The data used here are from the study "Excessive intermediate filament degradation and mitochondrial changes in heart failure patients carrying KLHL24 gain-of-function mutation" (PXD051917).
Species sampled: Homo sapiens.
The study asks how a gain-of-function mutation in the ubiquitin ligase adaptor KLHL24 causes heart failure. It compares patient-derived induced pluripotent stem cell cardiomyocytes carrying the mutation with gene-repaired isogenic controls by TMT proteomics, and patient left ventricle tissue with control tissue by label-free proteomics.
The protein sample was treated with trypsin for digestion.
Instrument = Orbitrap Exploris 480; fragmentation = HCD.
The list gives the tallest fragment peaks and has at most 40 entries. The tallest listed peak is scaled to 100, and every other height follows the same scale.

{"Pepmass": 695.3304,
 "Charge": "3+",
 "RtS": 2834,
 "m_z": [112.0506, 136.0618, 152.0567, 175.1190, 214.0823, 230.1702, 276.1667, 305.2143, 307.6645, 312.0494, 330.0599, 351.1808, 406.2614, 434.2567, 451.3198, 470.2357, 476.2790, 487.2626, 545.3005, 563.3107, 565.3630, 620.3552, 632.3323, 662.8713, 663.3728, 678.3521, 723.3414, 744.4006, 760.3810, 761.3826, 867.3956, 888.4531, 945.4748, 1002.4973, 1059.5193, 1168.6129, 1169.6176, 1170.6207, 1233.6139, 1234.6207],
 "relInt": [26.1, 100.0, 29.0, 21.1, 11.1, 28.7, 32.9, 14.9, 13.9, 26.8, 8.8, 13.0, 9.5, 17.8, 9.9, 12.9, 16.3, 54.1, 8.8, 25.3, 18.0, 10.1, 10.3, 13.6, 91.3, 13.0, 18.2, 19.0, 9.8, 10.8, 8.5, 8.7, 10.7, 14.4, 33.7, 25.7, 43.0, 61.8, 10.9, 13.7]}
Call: [TMTpro]-GGGSC[Carbamidomethyl]SGSAGGGGSGSLPSQR
Chance of being right: 0.99
Theoretical neutral mass: 2082.9673 Da
Precursor mass error: +1.0 ppm
Share of listed intensity explained: 29%
Cleavages seen: 11 of 20
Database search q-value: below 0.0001
Measured neutral mass: 2082.969 Da
Stretches of unproven order: G1-G3, S6-G7, S8-A9, G13-S14, G15-L17, P18-Q20
Fragment ions:
175.1190	y1
305.2143	intact tag
470.2357	y4-NH3
476.2790	b3
487.2626	y4
545.3005	b4-H2O
563.3107	b4
723.3414	b5
744.4006	y7
867.3956	b7
888.4531	y9
945.4748	y10
1002.4973	y11
1059.5193	y12